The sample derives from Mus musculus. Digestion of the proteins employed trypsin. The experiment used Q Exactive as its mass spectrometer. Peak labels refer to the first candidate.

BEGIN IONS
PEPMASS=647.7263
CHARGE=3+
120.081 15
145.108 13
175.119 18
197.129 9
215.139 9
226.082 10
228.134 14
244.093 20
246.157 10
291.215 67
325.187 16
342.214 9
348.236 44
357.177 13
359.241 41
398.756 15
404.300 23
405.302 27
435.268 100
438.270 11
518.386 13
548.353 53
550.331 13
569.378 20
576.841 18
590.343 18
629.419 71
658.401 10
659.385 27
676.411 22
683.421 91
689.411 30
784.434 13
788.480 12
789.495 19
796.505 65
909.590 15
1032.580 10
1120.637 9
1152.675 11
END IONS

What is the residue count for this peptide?
15 residues long.

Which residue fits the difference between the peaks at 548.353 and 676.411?
The gap is 128.058, which matches glutamine (Q), residue mass 128.059.

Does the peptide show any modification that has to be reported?
Yes, it carries an iTRAQ 4-plex tag on the N-terminus and an iTRAQ 4-plex tag on K15.

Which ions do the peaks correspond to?
y1 (291.215), y2 (348.236), y3 (435.268), y4 (548.353), y5 (676.411), y6 (789.495), y8 (1032.580), b1 (246.157), b2 (359.241), b4 (569.378), b5 (683.421), b6 (796.505), b7 (909.590), b9 (1152.675), y5-H2O (658.401), y5-NH3 (659.385), internal-NE-H2O (226.082), internal-LN (228.134), internal-NE (244.093), internal-PLN (325.187), internal-LNE (357.177), internal-IPLN (438.270), tag ion (145.108)

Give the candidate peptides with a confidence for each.
(itraq4)-TIPLNLLNELQISGK(itraq4) (99%)

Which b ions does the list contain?
b1, b2, b4, b5, b6, b7 and b9.

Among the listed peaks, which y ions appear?
y1, y2, y3, y4, y5, y6 and y8.

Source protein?
Solute carrier family 22 member 14 (Slc22a14, Q497L9), residues 346 to 360.

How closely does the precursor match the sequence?
Calculated m/z: 647.7256; error: +1.1 ppm.